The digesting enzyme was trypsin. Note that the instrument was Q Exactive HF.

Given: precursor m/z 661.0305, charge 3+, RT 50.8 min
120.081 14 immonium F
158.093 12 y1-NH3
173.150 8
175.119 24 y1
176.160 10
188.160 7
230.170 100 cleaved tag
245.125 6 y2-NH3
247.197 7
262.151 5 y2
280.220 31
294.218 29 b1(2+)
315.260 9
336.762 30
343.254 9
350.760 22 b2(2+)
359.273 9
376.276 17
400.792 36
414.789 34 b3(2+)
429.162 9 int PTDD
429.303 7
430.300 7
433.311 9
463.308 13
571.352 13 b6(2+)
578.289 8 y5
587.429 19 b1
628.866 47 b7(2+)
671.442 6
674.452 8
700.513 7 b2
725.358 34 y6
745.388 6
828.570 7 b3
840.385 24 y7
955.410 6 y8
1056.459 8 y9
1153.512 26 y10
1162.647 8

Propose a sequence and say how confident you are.
[+229.1629]-K[+229.1629]LQPTDDFTQSSR (firm, 99%)